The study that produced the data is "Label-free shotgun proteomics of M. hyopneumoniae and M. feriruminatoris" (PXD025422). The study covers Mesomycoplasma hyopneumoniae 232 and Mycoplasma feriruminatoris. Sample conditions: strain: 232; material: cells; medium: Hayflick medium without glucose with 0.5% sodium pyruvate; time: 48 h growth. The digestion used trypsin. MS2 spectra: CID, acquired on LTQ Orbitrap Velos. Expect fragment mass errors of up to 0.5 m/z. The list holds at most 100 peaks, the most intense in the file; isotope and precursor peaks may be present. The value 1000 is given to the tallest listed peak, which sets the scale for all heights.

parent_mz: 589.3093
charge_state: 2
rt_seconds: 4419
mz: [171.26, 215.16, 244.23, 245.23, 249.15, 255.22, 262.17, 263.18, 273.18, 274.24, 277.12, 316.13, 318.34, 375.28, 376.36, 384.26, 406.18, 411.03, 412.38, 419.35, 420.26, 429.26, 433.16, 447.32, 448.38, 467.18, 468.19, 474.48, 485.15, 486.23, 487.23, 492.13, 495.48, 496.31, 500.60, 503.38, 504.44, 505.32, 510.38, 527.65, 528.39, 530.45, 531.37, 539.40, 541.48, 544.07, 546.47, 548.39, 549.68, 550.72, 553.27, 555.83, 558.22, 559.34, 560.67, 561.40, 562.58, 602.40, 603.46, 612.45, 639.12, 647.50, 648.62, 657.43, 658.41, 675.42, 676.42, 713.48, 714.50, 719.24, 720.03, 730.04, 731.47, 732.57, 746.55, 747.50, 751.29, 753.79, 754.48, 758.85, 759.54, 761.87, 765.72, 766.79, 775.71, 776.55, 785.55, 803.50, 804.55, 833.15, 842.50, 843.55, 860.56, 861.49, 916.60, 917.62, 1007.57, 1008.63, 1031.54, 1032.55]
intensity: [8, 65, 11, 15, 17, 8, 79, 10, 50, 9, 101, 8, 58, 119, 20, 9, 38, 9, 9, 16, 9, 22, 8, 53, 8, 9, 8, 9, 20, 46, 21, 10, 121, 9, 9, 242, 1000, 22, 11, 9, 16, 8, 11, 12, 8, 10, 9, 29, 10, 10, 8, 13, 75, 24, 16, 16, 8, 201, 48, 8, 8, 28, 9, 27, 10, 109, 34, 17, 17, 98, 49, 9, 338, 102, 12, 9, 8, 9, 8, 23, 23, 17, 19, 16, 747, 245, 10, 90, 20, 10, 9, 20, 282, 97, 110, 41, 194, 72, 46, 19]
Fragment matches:
262.17	y2 +DK
375.28	y3 +I
503.38	y4 +Q
602.40	y5 +V
731.47	y6 +E
860.56	y7 +E
1007.57	y8 +F
504.44	y8²⁺
318.34	b3 +GLF
447.32	b4 +E
675.42	b6 +EV
803.50	b7 +Q
916.60	b8 +I
1031.54	b9 +D
843.55	y7-NH3
495.48	y8-H2O²⁺
429.26	b4-H2O
657.43	b6-H2O
548.39	a5
647.50	a6
376.36	y3 13C
448.38	b4 13C
603.46	y5 13C
658.41	b6-H2O 13C
676.42	b6 13C
732.57	y6 13C
804.55	b7 13C
861.49	y7 13C
917.62	b8 13C
1008.63	y8 13C
1032.55	b9 13C
Proposed sequence: GLFEEVQIDK
How sure: confident
Mods: none | Precursor mass error: +1.2 ppm | Explained intensity: 62% | Bonds covered: 8 of 9 | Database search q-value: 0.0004